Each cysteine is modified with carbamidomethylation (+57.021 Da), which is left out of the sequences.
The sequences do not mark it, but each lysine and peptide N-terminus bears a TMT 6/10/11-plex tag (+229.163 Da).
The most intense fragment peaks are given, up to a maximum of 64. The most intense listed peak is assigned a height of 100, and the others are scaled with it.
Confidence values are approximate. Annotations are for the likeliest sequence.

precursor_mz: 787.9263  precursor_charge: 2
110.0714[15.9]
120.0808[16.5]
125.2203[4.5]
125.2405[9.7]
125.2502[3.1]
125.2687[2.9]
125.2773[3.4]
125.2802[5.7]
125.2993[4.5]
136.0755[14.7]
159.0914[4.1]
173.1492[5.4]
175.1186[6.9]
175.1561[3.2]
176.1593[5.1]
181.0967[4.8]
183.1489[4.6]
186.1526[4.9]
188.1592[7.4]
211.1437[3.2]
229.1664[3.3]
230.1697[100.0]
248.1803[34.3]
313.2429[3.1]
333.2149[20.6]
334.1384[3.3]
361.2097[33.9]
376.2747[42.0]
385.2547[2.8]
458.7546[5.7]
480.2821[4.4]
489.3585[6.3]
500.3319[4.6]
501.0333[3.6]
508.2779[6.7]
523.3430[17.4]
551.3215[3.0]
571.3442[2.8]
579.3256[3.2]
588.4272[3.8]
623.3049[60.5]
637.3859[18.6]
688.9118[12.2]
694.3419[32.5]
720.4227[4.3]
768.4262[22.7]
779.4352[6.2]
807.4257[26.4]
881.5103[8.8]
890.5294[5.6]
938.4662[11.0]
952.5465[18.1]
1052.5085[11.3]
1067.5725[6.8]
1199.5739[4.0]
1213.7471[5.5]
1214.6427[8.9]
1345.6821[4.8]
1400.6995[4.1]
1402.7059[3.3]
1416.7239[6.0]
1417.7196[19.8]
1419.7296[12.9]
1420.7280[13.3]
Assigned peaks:
120.0808,imm(F)
230.1697,intact tag
333.2149,a1
334.1384,int. FDA
361.2097,b1
376.2747,y1
480.2821,a2
508.2779,b2
523.3430,y2
623.3049,b3
637.3859,y3
694.3419,b4
768.4262,y4
779.4352,a5
807.4257,b5
881.5103,y5
938.4662,b6
952.5465,y6
1052.5085,b7
1067.5725,y7
1199.5739,b8
1214.6427,y8
Candidate: MFDAIMNFK [0.99]
PTMs: only the fixed ones | Monoisotopic mass: 1573.8402 Da | Intensity explained: 63% | Bond coverage: 8 of 8 | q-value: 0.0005 | Source protein: Tr-type G domain-containing protein (eef2, A0A8C5CQP6) | Organism: Gadus morhua | Stretches of unproven order: none

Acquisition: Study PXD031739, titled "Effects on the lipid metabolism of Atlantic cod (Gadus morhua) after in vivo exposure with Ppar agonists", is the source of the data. In terms of species, the sample is from Gadus morhua. Recorded for this sample: material: liver. Proteolytic enzyme: trypsin. Setup: Q Exactive, HCD.